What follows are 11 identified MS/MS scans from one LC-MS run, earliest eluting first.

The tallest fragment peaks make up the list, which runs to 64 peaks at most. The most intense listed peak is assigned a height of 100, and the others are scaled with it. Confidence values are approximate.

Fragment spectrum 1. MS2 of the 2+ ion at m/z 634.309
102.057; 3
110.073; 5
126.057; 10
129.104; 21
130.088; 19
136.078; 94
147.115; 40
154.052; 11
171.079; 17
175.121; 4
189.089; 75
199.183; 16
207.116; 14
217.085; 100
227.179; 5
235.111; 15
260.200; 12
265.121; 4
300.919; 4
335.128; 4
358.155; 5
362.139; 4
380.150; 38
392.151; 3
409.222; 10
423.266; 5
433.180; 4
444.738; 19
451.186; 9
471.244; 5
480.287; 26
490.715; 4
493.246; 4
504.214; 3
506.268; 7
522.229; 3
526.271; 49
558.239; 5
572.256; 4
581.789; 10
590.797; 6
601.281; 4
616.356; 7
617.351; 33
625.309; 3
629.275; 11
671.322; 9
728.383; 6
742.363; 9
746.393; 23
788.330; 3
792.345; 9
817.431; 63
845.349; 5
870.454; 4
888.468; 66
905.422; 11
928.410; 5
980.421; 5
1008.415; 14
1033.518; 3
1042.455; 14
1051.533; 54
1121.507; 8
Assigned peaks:
mz,ion
147.115,y1
260.200,y2
423.266,y3
480.287,y4
617.351,y5
746.393,y6
817.431,y7
409.222,y7^2
888.468,y8
444.738,y8^2
1051.533,y9
526.271,y9^2
590.797,y10^2
217.085,b2
380.150,b3
451.186,b4
522.229,b5
788.330,b7
845.349,b8
1008.415,b9
1121.507,b10
129.104,y1-18
130.088,y1-17
728.383,y6-18
870.454,y8-18
1033.518,y9-18
581.789,y10-18^2
362.139,b3-18
433.180,b4-18
504.214,b5-18
189.089,a2
980.421,a9
625.309,precursor-18^2
207.116,internal YA-28
235.111,internal YA
358.155,internal HGY
471.244,internal HGYI
102.057,imm E
110.073,imm H
136.078,imm Y
Suggested sequence: SEYAAEHGYIK (firm)

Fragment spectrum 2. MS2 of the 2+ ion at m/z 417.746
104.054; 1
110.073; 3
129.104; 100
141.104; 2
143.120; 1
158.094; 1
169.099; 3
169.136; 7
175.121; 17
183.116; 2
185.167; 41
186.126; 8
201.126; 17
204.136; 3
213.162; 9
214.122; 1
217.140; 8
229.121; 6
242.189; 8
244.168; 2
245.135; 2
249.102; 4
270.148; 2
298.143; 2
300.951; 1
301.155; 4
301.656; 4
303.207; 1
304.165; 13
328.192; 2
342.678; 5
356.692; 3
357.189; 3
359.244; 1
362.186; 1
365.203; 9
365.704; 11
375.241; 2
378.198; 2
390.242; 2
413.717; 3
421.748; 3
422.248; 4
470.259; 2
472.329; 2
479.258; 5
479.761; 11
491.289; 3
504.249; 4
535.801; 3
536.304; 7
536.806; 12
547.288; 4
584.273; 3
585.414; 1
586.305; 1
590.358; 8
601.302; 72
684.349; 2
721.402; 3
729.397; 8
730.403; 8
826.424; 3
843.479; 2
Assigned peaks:
mz,ion
204.136,y2
303.207,y3
390.242,y4
491.289,y5
590.358,y6
721.402,y7
245.135,b2
129.104,y1-18
186.126,y2-18
217.140,a2
104.054,imm M
Suggested sequence: IMVTSVGK (good)

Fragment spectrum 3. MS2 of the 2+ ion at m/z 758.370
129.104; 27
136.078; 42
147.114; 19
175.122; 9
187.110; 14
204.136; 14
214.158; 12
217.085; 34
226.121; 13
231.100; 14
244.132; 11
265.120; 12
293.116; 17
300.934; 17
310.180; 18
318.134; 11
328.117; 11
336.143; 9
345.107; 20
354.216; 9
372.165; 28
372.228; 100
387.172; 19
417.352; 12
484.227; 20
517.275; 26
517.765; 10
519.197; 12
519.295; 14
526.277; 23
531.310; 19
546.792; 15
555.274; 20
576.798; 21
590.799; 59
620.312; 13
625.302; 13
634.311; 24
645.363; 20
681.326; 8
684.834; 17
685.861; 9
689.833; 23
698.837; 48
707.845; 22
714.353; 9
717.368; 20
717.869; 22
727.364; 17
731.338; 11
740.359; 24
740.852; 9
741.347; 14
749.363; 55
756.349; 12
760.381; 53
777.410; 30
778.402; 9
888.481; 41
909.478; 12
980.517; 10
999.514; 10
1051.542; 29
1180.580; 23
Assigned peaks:
mz,ion
336.143,y3
756.349,y6
531.310,b5
645.363,b6
760.381,b7
888.481,b8
1051.542,b9
526.277,b9^2
1180.580,b10
590.799,b10^2
634.311,b11^2
698.837,b12^2
231.100,y2-18
318.134,y3-18
517.275,b9-18^2
517.765,b9-17^2
625.302,b11-18^2
689.833,b12-18^2
749.363,precursor-18^2
136.078,imm Y
Suggested sequence: RFGGLNDKYESET (firm)

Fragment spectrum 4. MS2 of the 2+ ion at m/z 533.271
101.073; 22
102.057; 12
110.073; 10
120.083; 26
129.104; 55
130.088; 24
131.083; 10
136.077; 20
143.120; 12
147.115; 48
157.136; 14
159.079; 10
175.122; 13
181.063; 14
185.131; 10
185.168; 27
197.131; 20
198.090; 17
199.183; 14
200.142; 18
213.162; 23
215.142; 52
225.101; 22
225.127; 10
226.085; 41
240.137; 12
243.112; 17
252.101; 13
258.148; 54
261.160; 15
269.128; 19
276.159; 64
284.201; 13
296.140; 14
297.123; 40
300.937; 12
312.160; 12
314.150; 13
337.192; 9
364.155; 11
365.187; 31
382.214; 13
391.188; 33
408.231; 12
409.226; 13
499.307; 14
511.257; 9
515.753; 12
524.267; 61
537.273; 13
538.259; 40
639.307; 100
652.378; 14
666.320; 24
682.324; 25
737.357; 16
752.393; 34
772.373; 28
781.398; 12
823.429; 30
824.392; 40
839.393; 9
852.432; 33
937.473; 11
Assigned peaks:
mz,ion
147.115,y1
276.159,y2
391.188,y3
538.259,y4
639.307,y5
752.393,y6
823.429,y7
937.473,y8
243.112,b2
314.150,b3
129.104,y1-18
130.088,y1-17
258.148,y2-18
225.101,b2-18
226.085,b2-17
296.140,b3-18
297.123,b3-17
409.226,b4-18
511.257,b5-17
772.373,b7-18
101.073,a1
524.267,precursor-18^2
157.136,internal AL-28
185.131,internal AL
197.131,internal LT-18
215.142,internal LT
364.155,internal TFD
102.057,imm E
120.083,imm F
Suggested sequence: QNALTFDEK (firm)

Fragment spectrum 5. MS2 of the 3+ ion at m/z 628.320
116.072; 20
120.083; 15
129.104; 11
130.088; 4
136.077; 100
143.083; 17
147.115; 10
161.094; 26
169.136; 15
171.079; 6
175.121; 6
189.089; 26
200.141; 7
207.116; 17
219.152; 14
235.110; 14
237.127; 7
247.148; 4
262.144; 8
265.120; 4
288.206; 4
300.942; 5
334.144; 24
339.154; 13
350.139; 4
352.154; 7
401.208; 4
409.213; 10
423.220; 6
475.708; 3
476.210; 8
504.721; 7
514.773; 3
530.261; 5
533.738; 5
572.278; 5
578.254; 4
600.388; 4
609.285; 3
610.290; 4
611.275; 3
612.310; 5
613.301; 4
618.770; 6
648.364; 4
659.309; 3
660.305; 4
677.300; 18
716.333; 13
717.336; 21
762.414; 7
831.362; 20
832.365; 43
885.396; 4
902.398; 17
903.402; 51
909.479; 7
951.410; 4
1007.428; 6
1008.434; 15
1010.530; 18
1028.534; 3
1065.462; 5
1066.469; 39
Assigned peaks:
mz,ion
147.115,y1
648.364,y6
762.414,y7
909.479,y8
1010.530,y9
200.141,b2
530.261,b5
677.300,b6
339.154,b6^2
129.104,y1-18
130.088,y1-17
613.301,b6-64
120.083,imm F
Suggested sequence: KASENM(ox)PVTFNGTTELK (good)
Likely also present: STYADGSYFDK (2+, m/z 627.28): b2 189.089, y2 262.144, b3 352.154, y3 409.213, y4 572.278, y5 659.309, y6 716.333, y7 831.362, y8 902.398, y9 1065.462

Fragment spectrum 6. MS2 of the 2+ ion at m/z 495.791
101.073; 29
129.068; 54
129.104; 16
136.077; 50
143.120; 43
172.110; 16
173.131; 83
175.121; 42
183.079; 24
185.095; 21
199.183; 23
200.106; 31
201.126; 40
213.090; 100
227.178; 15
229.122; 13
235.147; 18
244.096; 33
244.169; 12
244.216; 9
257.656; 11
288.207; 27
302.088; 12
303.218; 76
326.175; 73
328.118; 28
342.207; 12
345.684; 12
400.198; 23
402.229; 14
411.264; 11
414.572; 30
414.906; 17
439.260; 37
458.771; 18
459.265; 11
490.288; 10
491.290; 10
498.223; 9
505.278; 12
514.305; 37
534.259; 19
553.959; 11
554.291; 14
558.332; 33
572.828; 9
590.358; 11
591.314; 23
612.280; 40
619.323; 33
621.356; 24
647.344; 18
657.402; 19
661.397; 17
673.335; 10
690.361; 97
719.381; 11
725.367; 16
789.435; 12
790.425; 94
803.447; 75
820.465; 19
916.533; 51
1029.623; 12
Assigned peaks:
mz,ion
244.169,y2
459.265,y4
558.332,y5
657.402,y6
820.465,y7
129.104,y1-18
803.447,y7-17
402.229,y7-17^2
916.533,y8-17
458.771,y8-17^2
514.305,b5-18
143.120,a2
136.077,imm Y
Suggested sequence: GIYVVNTPK (good)
Likely also present: RAGDPDILIANSDK (3+, m/z 495.60): b4 400.198, y5 534.259, b6 612.280, y6 647.344, b7 725.367

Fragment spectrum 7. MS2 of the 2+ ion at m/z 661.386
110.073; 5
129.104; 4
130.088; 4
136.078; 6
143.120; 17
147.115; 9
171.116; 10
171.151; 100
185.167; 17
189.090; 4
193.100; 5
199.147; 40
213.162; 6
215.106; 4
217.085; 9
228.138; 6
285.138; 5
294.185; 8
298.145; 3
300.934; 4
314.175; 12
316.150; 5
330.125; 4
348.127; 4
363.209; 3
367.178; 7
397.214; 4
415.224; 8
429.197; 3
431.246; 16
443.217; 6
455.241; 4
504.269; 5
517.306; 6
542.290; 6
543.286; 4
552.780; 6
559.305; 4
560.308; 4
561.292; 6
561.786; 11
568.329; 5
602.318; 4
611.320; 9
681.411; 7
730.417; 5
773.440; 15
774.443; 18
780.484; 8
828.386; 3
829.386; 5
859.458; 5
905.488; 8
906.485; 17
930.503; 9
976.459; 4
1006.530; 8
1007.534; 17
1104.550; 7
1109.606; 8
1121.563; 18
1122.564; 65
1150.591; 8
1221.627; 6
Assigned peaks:
mz,ion
147.115,y1
455.241,y4
568.329,y5
681.411,y6
780.484,y7
1109.606,y10
213.162,b2
443.217,b4
542.290,b5
129.104,y1-18
130.088,y1-17
185.167,a2
110.073,imm H
Suggested sequence: LVDDVVIINHGK (good)
Likely also present: VVDTMITQHFK (2+, m/z 659.85): b2 199.147, y2 294.185, b3 314.175, b4 415.224, y3 431.246, y4 559.305, y6 773.440

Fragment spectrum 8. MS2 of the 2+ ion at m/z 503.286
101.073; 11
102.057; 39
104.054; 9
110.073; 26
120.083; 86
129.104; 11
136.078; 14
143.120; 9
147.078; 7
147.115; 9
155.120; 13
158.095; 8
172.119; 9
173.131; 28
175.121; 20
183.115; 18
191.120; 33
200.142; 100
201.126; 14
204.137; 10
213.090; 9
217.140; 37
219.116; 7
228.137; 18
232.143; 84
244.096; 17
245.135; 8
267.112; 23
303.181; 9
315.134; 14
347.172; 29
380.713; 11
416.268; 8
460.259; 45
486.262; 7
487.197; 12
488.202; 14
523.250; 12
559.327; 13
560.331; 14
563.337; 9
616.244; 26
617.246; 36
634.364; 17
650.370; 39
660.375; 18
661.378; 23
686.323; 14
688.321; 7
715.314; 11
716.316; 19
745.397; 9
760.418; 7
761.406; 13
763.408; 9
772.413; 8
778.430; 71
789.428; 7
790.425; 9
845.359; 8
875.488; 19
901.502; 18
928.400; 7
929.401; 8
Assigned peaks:
mz,ion
175.121,y1
303.181,y2
416.268,y3
563.337,y4
650.370,y5
778.430,y6
228.137,b2
158.095,y1-17
760.418,y6-18
761.406,y6-17
380.713,y6-18^2
200.142,a2
101.073,imm Q
120.083,imm F
Suggested sequence: NIQSFIQR (firm)
Likely also present: HEGYEVETVLDGR (3+, m/z 501.91): y2 232.143, b2 267.112, y3 347.172, y4 460.259, b4 487.197, y5 559.327, b5 616.244, y6 660.375, b6 715.314

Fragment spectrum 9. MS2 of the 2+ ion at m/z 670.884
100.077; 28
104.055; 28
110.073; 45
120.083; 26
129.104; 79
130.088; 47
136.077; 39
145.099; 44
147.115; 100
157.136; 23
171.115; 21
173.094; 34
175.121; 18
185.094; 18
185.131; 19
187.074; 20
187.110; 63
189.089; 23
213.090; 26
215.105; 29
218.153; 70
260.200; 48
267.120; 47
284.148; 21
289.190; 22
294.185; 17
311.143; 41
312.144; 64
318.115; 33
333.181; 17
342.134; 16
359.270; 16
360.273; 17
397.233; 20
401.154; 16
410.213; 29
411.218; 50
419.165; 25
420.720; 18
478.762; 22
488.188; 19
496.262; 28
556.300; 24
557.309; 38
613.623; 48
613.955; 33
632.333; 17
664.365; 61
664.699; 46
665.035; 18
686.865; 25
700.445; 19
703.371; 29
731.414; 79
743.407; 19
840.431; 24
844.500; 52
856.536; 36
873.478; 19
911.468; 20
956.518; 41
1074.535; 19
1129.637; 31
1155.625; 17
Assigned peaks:
mz,ion
147.115,y1
260.200,y2
956.518,y8
478.762,y8^2
171.115,b2
129.104,y1-18
130.088,y1-17
Suggested sequence: VAITPLDQDQLK (good)
Likely also present: ATPDEM(ox)LYYAHALDDAAK (3+, m/z 670.99): b2 173.094, y2 218.153, y3 289.190, y6 632.333, y7 703.371, y8 840.431, y9 911.468, y10 1074.535

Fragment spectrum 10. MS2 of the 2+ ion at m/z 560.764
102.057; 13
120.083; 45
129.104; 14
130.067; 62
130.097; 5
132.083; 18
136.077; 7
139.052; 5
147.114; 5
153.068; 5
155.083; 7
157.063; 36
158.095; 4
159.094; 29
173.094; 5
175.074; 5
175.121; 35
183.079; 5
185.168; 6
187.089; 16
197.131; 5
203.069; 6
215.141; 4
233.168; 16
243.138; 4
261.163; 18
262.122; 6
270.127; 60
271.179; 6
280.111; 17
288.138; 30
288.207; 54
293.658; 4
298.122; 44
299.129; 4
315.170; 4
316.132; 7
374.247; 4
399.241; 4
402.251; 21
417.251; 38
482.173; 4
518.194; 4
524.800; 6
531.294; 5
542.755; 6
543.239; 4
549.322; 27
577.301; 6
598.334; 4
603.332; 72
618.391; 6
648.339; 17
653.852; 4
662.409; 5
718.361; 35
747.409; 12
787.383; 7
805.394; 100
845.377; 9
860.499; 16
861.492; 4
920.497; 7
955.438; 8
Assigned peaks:
mz,ion
175.121,y1
288.207,y2
417.251,y3
603.332,y4
718.361,y5
805.394,y6
316.132,b2
518.194,b4
158.095,y1-17
271.179,y2-17
399.241,y3-18
293.658,y4-17^2
787.383,y6-18
298.122,b2-18
102.057,a1
288.138,a2
175.074,internal SD-28
203.069,internal SD
215.141,internal EL-28
243.138,internal EL
159.094,imm W
Suggested sequence: EWSDWELR (firm)
Likely also present: IFLVASVSER (2+, m/z 560.83): b2 261.163, b3 374.247, y5 577.301, y6 648.339, y7 747.409, y8 860.499

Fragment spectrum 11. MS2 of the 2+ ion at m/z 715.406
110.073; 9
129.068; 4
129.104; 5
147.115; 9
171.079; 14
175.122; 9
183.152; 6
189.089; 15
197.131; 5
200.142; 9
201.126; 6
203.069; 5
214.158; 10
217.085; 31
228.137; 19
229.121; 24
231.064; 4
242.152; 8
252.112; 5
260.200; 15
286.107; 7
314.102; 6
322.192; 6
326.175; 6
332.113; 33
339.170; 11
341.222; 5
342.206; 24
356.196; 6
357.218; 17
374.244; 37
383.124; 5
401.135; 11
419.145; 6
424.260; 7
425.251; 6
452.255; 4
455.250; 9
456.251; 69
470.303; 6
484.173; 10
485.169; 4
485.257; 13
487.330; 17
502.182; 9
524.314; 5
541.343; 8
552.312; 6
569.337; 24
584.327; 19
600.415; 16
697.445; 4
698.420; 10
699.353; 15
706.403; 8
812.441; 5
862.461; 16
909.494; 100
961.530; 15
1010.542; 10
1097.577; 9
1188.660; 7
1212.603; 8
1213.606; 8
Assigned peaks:
mz,ion
147.115,y1
260.200,y2
862.461,y8
961.530,y9
1188.660,y11
242.152,b2
356.196,b3
129.104,y1-18
339.170,b3-17
452.255,b4-17
214.158,a2
706.403,precursor-18^2
Suggested sequence: QLNIVSADIDTLK (good)

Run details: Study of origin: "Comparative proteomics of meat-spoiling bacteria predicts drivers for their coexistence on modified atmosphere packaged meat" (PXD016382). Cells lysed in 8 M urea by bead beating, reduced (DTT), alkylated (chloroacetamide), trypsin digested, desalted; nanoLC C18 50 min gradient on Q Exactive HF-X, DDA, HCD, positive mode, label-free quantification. Conditions of this sample: material: bacterial cells; medium: meat simulation medium; time: exponential growth phase. Protease for the digest: trypsin. Spectra from Q Exactive HF-X, fragmentation method HCD.